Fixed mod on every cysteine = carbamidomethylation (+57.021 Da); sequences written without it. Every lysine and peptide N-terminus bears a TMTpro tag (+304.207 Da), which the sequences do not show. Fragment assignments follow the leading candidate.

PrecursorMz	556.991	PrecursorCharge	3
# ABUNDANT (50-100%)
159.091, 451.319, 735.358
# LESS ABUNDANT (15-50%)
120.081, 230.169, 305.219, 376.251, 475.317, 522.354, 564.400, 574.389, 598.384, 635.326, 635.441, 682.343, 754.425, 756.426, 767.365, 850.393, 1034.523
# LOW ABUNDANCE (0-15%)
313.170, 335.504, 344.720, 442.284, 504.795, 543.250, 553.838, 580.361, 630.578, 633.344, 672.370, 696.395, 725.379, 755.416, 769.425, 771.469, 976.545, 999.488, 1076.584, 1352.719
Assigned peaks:
ion	m/z
y1 +K	451.319
y2 +A	522.354
y3 +L	635.441
b4	735.358
b6 +WL	1034.523
imm(W)	159.091
First choice: NNSDWLLAK (confidence 0.95)
PTMs: only the fixed ones | Molecular formula: C63[13C]14H123N15[15N]4O21 | Theoretical neutral mass: 1667.9492 Da | Protein's organism: Homo sapiens | Neutral mass: 1667.951 Da | Residues the ladder does not order: N1-D4, W5-L6

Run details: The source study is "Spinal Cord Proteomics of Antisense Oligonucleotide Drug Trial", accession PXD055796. This sample is of Homo sapiens origin. Proteins were subjected to digestion with trypsin. Instrument: Orbitrap Astral, HCD.